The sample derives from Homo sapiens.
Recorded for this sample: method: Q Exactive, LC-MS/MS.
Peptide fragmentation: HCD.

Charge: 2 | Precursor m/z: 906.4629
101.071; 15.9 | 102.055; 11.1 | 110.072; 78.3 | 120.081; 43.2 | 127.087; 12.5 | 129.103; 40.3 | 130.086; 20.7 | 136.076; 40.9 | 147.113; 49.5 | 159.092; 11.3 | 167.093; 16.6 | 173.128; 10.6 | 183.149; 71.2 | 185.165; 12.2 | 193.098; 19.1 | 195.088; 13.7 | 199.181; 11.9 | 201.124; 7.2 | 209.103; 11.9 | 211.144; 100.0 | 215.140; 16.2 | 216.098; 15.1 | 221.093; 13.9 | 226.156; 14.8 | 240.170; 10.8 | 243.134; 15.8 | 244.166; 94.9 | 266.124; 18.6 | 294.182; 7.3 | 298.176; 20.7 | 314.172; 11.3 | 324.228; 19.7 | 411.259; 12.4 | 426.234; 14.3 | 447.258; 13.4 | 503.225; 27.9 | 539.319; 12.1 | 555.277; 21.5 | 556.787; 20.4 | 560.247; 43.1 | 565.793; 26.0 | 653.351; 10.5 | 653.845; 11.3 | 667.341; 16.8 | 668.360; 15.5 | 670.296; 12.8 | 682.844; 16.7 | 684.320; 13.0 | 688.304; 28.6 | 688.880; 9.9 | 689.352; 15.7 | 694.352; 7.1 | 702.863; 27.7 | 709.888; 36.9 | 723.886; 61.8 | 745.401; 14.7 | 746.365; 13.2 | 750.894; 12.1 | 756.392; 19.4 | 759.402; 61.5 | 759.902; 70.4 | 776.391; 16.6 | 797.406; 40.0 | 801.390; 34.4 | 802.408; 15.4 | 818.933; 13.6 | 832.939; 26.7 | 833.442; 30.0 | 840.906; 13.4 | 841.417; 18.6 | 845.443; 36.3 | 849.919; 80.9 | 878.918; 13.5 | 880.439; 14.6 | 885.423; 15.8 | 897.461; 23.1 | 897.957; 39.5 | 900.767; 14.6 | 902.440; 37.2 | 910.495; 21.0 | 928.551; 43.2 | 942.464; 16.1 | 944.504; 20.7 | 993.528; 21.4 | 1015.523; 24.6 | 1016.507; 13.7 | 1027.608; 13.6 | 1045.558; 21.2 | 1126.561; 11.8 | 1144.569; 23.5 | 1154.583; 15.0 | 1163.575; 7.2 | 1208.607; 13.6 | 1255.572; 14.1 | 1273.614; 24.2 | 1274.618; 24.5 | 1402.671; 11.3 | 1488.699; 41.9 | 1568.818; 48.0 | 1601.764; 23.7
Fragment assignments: immonium Q at 101.071 | immonium E at 102.055 | immonium H at 110.072 | immonium F at 120.081 | GH-CO internal at 167.093 | LS-CO internal at 173.128 | a2 at 183.149 | GH internal at 195.088 | LS internal at 201.124 | HA internal at 209.103 | b2 at 211.144 | IT internal at 215.140 | SQ internal at 216.098 | EI internal at 243.134 | GHA internal at 266.124 | PLS internal at 298.176 | b3 at 324.228 | b4 at 411.259 | PLSQ internal at 426.234 | y4 at 503.225 | b5 at 539.319 | PLSQE internal at 555.277 | y5 at 560.247 | b6 at 668.360 | y6-H2O at 670.296 | PLSQEE internal at 684.320 | y6 at 688.304 | b13^2+ at 723.886 | b14-NH3^2+ at 750.894 | b14^2+ at 759.402 | b14^2+ isotope at 759.902 | b7 at 797.406 | y7 at 801.390 | b15^2+ at 832.939 | b15^2+ isotope at 833.442 | y15-H2O^2+ at 840.906 | y15-NH3^2+ at 841.417 | y15^2+ at 849.919 | y8-NH3 at 885.423 | precursor-H2O^2+ at 897.461 | precursor-NH3^2+ at 897.957 | y8 at 902.440 | b8 at 910.495 | b9-H2O at 993.528 | y9 at 1015.523 | y10-H2O at 1126.561 | y10 at 1144.569 | y11 at 1273.614 | y11 isotope at 1274.618 | y13 at 1488.699 | y14 at 1601.764
First choice: IPLSQEEITLQGHAFE (confidence 0.99)
Mods: none
Formula: C81H126N20O27
Calculated monoisotopic mass: 1810.9101 Da
Precursor error: +0.6 ppm
Cleavages seen: 15 of 15
Species: Homo sapiens
Precursor neutral mass: 1810.911 Da